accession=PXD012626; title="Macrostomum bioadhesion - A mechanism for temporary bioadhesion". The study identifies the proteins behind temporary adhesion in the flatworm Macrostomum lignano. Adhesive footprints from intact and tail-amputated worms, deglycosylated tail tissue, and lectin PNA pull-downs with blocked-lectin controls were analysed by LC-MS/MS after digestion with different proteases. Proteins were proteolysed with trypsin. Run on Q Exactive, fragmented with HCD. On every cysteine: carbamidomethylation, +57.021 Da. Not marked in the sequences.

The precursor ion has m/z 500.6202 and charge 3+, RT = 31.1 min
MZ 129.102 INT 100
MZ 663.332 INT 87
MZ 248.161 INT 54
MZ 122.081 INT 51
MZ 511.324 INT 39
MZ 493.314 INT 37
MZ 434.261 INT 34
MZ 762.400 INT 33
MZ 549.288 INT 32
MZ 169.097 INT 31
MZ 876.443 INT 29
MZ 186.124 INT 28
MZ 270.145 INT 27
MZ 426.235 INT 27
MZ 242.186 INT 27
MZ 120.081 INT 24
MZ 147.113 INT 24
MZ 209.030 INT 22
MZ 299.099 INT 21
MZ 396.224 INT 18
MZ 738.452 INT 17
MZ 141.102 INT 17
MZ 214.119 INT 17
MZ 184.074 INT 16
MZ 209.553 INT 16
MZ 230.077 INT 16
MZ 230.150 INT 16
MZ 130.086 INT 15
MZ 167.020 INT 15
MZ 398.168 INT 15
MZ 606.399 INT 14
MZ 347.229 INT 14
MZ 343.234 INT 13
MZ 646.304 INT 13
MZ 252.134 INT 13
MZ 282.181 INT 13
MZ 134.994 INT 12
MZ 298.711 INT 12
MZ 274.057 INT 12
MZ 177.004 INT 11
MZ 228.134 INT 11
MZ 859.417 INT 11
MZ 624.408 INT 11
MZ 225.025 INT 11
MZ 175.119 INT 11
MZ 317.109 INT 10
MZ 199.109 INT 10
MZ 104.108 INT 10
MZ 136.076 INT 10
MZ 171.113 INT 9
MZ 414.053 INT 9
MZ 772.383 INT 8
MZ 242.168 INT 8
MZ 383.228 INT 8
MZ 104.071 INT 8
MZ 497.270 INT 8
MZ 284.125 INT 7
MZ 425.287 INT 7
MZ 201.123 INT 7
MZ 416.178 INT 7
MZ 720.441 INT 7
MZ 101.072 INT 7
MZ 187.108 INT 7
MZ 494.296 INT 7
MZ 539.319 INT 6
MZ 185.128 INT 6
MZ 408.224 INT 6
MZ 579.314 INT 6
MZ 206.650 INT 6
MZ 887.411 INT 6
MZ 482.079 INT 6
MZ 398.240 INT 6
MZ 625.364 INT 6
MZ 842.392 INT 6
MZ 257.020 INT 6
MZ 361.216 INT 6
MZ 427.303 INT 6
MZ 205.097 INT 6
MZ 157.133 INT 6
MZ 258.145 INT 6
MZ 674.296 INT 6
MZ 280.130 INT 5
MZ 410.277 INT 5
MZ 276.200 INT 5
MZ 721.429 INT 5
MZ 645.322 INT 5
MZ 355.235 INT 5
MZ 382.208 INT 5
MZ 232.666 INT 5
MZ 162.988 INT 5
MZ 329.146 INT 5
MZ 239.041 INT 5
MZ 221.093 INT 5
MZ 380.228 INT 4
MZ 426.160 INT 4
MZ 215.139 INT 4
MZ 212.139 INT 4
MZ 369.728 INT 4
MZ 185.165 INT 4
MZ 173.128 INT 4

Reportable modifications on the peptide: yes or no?
No, there is none to report.

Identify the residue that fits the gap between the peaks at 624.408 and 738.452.
Observed 114.044, residue mass 114.043, matched to asparagine (N).

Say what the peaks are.
147.113 = y1; 248.161 = y2; 347.229 = y3; 434.261 = y4; 549.288 = y5; 663.332 = y6; 762.400 = y7; 876.443 = y8; 579.314 = y11^2; 242.186 = b2; 343.234 = b3; 511.324 = b5; 624.408 = b6; 738.452 = b7; 369.728 = b7^2; 129.102 = y1-H2O; 130.086 = y1-NH3; 230.150 = y2-H2O; 645.322 = y6-H2O; 646.304 = y6-NH3; 859.417 = y8-NH3; 493.314 = b5-H2O; 494.296 = b5-NH3; 606.399 = b6-H2O; 720.441 = b7-H2O; 721.429 = b7-NH3; 361.216 = b7-NH3^2; 252.134 = internal-TPA-H2O; 270.145 = internal-TPA; 282.181 = internal-PAI; 299.099 = internal-NDS-H2O; 317.109 = internal-NDS; 329.146 = internal-VND; 383.228 = internal-TPAI; 396.224 = internal-PAIN; 398.240 = internal-KTPA; 416.178 = internal-VNDS

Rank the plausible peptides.
LKTPAINVNDSVTK 0.99

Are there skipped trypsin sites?
The peptide has 1, after K2.